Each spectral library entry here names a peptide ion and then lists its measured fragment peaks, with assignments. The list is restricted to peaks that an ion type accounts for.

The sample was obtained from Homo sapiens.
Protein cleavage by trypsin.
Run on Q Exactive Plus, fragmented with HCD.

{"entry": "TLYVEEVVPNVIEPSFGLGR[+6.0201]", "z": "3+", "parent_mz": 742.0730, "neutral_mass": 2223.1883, "mz_array": [184.108,187.144,212.103,215.139,229.118,238.160,243.134,259.093,311.172,358.161,370.214,378.203,408.267,424.258,457.229,477.273,521.224,553.300,555.337,606.313,642.368,646.361,717.350,735.357,739.420,816.415,834.425,850.458,868.463,915.484,933.493,981.548,1080.620,1194.660,1291.712], "intensity_array": [45,339,379,253,44,37,37,42,256,99,175,136,96,52,60,59,48,60,68,43,107,37,74,119,999,82,167,56,435,61,105,353,62,58,192], "ion": ["int. PN-28","a(2)","int. PN","b(2)","int. VE","y(2)","int. IE","int. EE","int. VPN","int. VEE","y(7)^2","b(3)","y(4)","int. PNVI","int. VEEV","b(4)","int. YVEE","int. PNVIE","y(5)","b(5)","y(6)","y(12)^2","b(6)-18","b(6)","y(7)","b(7)-18","b(7)","y(8)-18","y(8)","b(8)-18","b(8)","y(9)","y(10)","y(11)","y(12)"]}
Confidence: 99%

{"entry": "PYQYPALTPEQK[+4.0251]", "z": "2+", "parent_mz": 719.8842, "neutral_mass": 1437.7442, "mz_array": [233.129,261.124,264.135,279.196,292.129,355.162,389.186,505.292,524.249,552.248,606.340,790.472,887.515,1050.579,1161.615,1178.634], "intensity_array": [763,575,139,122,272,124,911,904,125,183,220,88,999,287,104,98], "ion": ["a(2)","b(2)","int. YQ-28","y(2)","int. YQ","int. PEQ","b(3)","y(4)","a(4)","b(4)","y(5)","y(7)","y(8)","y(9)","y(10)-17","y(10)"]}
Confidence: 99%

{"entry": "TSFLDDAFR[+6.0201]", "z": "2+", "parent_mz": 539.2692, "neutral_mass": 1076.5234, "mz_array": [120.081,161.092,171.076,181.139,189.087,207.113,233.166,235.107,261.161,311.181,318.146,336.158,399.245,514.273,629.299,742.385,889.452,976.480], "intensity_array": [999,368,60,149,259,154,172,48,38,75,197,41,233,219,620,567,487,110], "ion": ["Imm-F","a(2)","b(2)-18","y(1)","b(2)","int. SF-28","int. FL-28","int. SF","int. FL","y(2)-17","b(3)-18","b(3)","y(3)","y(4)","y(5)","y(6)","y(7)","y(8)"]}
Confidence: 99%

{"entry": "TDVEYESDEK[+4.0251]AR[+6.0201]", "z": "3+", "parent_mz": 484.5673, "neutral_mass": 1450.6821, "mz_array": [181.140,187.108,189.087,201.123,215.103,217.082,229.119,252.178,265.118,293.113,344.145,358.202,384.298,413.719,422.724,504.257,513.338,559.771,568.780,628.371,715.397,844.445,1007.501,1136.554], "intensity_array": [220,532,748,559,203,966,424,130,747,341,132,258,227,286,293,501,301,726,379,286,999,773,492,220], "ion": ["y(1)","int. DV-28","a(2)","int. VE-28","int. DV","b(2)","int. VE","y(2)","int. EY-28","int. EY","int. DVE","y(6)^2","y(3)","y(7)-18^2","y(7)^2","y(8)^2","y(4)","y(9)-18^2","y(9)^2","y(5)","y(6)","y(7)","y(8)","y(9)"]}
Confidence: 99%

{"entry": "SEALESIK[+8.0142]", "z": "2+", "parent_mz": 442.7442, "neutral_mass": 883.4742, "mz_array": [102.055,137.117,155.129,157.134,173.129,185.128,189.087,201.124,217.082,268.212,288.121,355.244,383.193,401.203,484.287,597.369,668.407], "intensity_array": [185,111,201,110,146,164,999,92,618,105,96,186,158,91,190,210,801], "ion": ["Imm-E","y(1)-18","y(1)","int. AL-28","int. SI-28","int. AL","a(2)","int. SI","b(2)","y(2)","b(3)","y(3)","b(4)-18","b(4)","y(4)","y(5)","y(6)"]}
Confidence: 99%